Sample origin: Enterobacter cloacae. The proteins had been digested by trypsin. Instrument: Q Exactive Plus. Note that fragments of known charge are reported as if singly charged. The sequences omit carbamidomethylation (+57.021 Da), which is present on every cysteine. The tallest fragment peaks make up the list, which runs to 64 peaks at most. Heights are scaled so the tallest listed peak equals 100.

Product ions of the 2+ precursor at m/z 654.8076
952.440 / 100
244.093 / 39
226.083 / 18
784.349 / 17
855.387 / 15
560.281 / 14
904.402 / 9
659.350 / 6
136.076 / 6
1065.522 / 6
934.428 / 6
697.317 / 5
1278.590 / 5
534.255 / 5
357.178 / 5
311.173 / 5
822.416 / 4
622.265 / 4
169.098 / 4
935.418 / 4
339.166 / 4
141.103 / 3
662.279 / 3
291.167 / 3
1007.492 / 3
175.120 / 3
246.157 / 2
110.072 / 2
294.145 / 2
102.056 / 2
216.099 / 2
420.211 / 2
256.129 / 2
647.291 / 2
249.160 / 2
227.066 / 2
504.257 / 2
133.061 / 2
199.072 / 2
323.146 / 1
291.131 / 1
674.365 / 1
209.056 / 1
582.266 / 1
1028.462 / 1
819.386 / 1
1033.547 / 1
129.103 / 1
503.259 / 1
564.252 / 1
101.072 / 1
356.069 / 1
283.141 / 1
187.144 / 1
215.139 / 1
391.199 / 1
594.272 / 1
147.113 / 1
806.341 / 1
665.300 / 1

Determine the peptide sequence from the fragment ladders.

At charge 2+, a precursor m/z of 654.8076 gives a neutral mass of 1307.601 Da.

The y ladder begins at 19.018 (water plus a proton) and is read from the C-terminus:
y1 147.113: +128.095 = K
y3 291.167: +144.054 = a mass that would fit G + S
y4 420.211: +129.044 = E
y5 534.255: +114.044 = N
y6 697.317: +163.062 = Y
y7 784.349: +87.032 = S
y8 855.387: +71.038 = A
y9 952.440: +97.053 = P
y10 1065.522: +113.082 = L/I
Step from the final y ion to the whole peptide (MH+): 243.09 = a mass that would fit D + Q, or E + N, or G + W

b series read N-terminus first; origin at a proton (1.007):
b2 244.093: +243.086 = a mass that would fit D + Q, or E + N, or G + W
b3 357.178: +113.085 = L/I

Putting the steps together: <243.086>LPASYNE<144.054>K. This is not a full sequence. L = Leu or Ile.

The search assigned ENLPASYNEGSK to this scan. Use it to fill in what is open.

243.086 = EN (calculated 243.086)
144.054 = GS (calculated 144.053)
The peptide's calculated mass is 1307.599 Da.

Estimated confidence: 99%
Explained peaks: 102.056 -> a1, 129.103 -> y1-H2O, 136.076 -> immonium Y, 141.103 -> internal PA-CO, 147.113 -> y1, 169.098 -> internal PA, 216.099 -> a2, 226.083 -> b2-H2O, 227.066 -> b2-NH3, 244.093 -> b2, 256.129 -> internal PAS, 291.167 -> y3, 339.166 -> b3-H2O, 357.178 -> b3, 420.211 -> y4, 534.255 -> y5, 662.279 -> internal PASYNE, 697.317 -> y6, 784.349 -> y7, 855.387 -> y8, 934.428 -> y9-H2O, 935.418 -> y9-NH3, 952.440 -> y9, 1065.522 -> y10